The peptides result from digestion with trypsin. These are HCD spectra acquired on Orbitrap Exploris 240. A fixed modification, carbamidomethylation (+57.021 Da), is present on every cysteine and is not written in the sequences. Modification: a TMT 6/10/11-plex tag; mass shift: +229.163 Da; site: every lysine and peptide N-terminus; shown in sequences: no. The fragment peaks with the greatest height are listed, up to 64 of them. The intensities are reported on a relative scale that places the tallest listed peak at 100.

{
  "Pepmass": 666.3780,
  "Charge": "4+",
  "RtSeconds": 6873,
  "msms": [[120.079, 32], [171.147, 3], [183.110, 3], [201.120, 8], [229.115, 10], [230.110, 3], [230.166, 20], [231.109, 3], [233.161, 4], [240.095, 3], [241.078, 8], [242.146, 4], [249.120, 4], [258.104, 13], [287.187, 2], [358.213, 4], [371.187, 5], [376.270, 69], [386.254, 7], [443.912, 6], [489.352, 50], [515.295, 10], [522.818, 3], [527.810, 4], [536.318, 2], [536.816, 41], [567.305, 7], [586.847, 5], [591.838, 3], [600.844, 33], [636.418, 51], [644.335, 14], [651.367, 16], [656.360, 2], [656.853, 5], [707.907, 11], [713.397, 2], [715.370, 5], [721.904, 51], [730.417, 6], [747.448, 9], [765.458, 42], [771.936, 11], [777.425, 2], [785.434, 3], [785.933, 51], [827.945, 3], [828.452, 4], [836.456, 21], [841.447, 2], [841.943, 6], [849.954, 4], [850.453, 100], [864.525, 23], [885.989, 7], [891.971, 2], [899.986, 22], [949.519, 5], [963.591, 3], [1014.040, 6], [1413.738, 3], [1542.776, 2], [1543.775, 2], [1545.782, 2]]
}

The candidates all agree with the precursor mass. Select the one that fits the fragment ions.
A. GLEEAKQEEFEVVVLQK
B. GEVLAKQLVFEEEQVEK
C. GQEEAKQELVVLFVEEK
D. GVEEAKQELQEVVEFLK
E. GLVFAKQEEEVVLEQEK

The answer is D.

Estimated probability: 0.99
Annotated peaks: 850.453 b11++, 376.270 y1, 785.933 b10++, 721.904 b9++, 636.418 y3, 489.352 y2, 765.458 y4, 536.816 b6++, 600.844 b7++, 120.079 imm(F), 864.525 y5, 899.986 b12++, 230.166 intact tag, 644.335 b4, 258.104 int. QE, 515.295 b3, 229.115 int. VE, 747.448 y4-H2O, 201.120 int. VE-CO, 386.254 b2, 841.943 b11-NH3++, 1014.040 b14++, 949.519 b13++, 715.370 b5, 656.853 b8-NH3++, 371.187 int. QEL, 242.146 int. LQ, 527.810 b6-H2O++, 591.838 b7-H2O++, 240.095 int. QE-H2O, 963.591 y6, 230.110 int. QE-CO, 656.360 b8-H2O++, 713.397 b9-NH3++, 287.187 b1, 777.425 b10-NH3++, 841.447 b11-H2O++